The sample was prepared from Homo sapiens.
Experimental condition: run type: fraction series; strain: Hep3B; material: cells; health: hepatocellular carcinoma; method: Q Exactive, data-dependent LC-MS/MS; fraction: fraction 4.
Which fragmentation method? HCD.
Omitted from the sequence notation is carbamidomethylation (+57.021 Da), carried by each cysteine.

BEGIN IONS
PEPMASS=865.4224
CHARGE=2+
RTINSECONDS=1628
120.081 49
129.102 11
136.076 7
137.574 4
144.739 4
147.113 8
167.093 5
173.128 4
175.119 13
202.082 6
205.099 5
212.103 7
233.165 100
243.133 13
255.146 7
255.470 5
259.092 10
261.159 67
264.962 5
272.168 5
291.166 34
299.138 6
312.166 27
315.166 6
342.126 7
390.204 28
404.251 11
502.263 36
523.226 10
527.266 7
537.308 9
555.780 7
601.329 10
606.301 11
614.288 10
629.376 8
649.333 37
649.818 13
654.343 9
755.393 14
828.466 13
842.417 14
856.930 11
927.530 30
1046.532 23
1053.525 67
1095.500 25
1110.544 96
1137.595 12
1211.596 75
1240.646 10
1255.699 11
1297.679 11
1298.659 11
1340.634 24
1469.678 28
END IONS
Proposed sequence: FLEETGPNSTSYLGSK 90%
Modifications: none
Molecular formula: C76H116N18O28
Theoretical neutral mass: 1728.8206 Da
Mass error: +5.5 ppm
Bonds covered: 10 of 15
Protein match: Malonyl-CoA decarboxylase, mitochondrial (MLYCD, O95822)
Position in protein: 457-472
Protein's organism: Homo sapiens
Residues the ladder does not order: F1-L2, P7-S9, S11-Y12, G14-S15
Interpreted peaks: Imm-F = 120.081; y1-H2O = 129.102; Imm-Y = 136.076; y1 = 147.113; internal NS = 202.082; internal PN = 212.103; a2 = 233.165; internal LE = 243.133; internal EE = 259.092; b2 = 261.159; y3 = 291.166; internal PNS = 299.138; b3 = 390.204; y4 = 404.251; y10^2+ = 527.266; y11^2+ = 555.780; y12^2+ = 606.301; y6 = 654.343; y7 = 755.393; y10 = 1053.525; y11 = 1110.544; y12 = 1211.596; y13 = 1340.634; y14 = 1469.678